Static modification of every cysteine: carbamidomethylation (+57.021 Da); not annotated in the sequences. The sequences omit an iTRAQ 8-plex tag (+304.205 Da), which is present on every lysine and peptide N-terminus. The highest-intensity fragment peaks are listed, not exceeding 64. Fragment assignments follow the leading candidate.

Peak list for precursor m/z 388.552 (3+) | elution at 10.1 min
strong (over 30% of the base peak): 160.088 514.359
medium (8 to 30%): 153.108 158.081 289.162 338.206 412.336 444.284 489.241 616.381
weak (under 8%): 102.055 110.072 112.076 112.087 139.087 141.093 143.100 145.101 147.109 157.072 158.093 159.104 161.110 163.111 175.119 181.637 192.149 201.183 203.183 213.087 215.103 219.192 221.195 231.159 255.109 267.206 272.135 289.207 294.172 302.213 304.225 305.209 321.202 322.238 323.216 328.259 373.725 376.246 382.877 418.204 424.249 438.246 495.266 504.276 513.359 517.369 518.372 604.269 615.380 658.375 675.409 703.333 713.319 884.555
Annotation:
* 338.21 = b3^2+
* 489.24 = y4
* 289.16 = y2
* 175.12 = y1
* 231.16 = b1^2+
* 272.14 = y2-NH3
* 112.09 = Imm-R-NH3
* 604.27 = y5
* 438.25 = b5^2+
* 373.73 = b4^2+
* 703.33 = y6
* 158.09 = y1-NH3
* 102.06 = Imm-E
* 658.38 = b3-NH3
* 495.27 = b6^2+
* 418.20 = y3
* 675.41 = b3
* 305.21 = intact tag
* 382.88 = precursor-NH3^3+
Possible identities: {"RVDAENR": "99%"}
PTMs: only the fixed ones; Chemical formula: C40[13C]7H82N17[15N]O16; Monoisotopic mass: 1162.6361 Da; Intensity explained: 24%; Cleavages seen: 6 of 6; Protein match: Prelamin-A/C (LMNA, P02545); Position in protein: 190-196; Neutral mass: 1162.634 Da; Stretches of unproven order: none

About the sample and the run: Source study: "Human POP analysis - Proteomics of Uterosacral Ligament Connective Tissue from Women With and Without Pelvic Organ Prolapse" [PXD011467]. Biological source: Homo sapiens. Sample conditions: material: uterosacral ligament connective tissue. Peptides were produced with trypsin as the protease. The peptides were measured on Q Exactive.